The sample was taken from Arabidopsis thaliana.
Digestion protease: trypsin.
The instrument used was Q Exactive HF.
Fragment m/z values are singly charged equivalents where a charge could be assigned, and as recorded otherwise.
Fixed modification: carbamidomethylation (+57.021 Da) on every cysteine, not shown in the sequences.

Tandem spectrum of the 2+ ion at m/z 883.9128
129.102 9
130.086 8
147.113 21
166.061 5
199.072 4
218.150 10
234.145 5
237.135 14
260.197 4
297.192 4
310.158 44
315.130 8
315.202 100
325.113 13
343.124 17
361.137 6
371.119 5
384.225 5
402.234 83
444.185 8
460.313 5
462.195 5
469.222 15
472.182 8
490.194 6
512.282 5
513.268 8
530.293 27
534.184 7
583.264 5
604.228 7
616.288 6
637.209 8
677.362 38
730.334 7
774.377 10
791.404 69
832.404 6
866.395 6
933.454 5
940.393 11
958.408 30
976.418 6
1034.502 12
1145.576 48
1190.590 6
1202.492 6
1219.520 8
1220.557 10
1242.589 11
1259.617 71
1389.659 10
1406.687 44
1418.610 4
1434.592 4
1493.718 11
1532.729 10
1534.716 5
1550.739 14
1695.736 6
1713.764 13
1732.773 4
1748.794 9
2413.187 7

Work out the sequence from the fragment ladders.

The precursor, m/z 883.9128 with charge state 2+, has neutral mass 1765.811 Da.

y series from the C-terminal end, starting value H2O + H+ (19.018):
y1 147.113: +128.095 = K
y2 218.150: +71.037 = A
y3 315.202: +97.052 = P
y4 402.234: +87.032 = S
y5 530.293: +128.059 = Q
y6 677.362: +147.069 = F
y7 791.404: +114.042 = N
y8 1145.576: +354.172 = K(+226.08)
y9 1259.617: +114.041 = N
y10 1406.687: +147.070 = F
y11 1493.718: +87.031 = S
y12 1550.739: +57.021 = G
Final y -> MH+: 216.08 = possibly D + T, or E + S (order not shown)

b series (read from the N-terminus; start 1.007, a proton):
b? 361.137: +360.130 = an unresolved gap
b? 976.418: +615.281 = an unresolved gap

Putting the steps together: <216.08>GSFNK[+226.0776]NFQSPAK. This is not a full sequence.

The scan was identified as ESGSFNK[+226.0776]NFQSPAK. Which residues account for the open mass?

216.08 Da is ES, whose residues add up to 216.075.
Its calculated mass is 1765.809 Da, and the precursor gives 1765.811.

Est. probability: 90%
Fragment assignments:
y1-H2O	129.102
y1-NH3	130.086
y1	147.113
b2-H2O	199.072
y2	218.150
y3-H2O	297.192
y3	315.202
b4-H2O	343.124
b4	361.137
y4-H2O	384.225
y4	402.234
internal-NK[+226.0776]	469.222
b5-H2O	490.194
y5-H2O	512.282
y5-NH3	513.268
y5	530.293
internal-NK[+226.0776]N	583.264
internal-FNK[+226.0776]	616.288
y6	677.362
internal-FNK[+226.0776]N	730.334
y7-NH3	774.377
y7	791.404
b7-H2O	958.408
b7	976.418
y8	1145.576
b9-H2O	1219.520
y9-NH3	1242.589
y9	1259.617
y10-NH3	1389.659
y10	1406.687
y11	1493.718
y12-H2O	1532.729
y12	1550.739